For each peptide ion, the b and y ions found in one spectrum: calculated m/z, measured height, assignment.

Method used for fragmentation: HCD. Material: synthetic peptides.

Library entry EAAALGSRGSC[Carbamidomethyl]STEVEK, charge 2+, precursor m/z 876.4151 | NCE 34
{147.113, 100} [y(1)]
{201.087, 12} [b(2)]
{272.124, 8} [b(3)]
{276.155, 7} [y(2)]
{343.161, 21} [b(4)]
{456.245, 9} [b(5)]
{513.267, 14} [b(6)]
{756.400, 40} [b(8)]
{996.430, 32} [y(9)]

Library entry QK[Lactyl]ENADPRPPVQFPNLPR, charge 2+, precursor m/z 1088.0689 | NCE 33
{175.119, 1} [y(1)]
{272.172, 3} [y(2)]
{329.182, 1} [b(2)]
{582.830, 3} [y(10)(2+)]
{596.352, 1} [y(5)]
{709.407, 100} [y(12)(2+)]
{758.332, 1} [b(6)]
{859.460, 1} [y(15)(2+)]
{1011.485, 1} [b(8)]
{1164.652, 8} [y(10)]
{1417.806, 4} [y(12)]

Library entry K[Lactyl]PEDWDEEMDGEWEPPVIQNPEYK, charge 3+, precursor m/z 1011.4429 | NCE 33
{147.113, 18} [y(1)]
{310.176, 28} [y(2)]
{536.271, 43} [y(4)]
{544.293, 21} [y(9)(2+)]
{592.819, 90} [y(10)(2+)]
{650.314, 24} [y(5)]
{778.373, 14} [y(6)]
{891.457, 35} [y(7)]
{990.525, 8} [y(8)]
{1087.578, 38} [y(9)]
{1184.631, 100} [y(10)]
{1313.674, 17} [y(11)]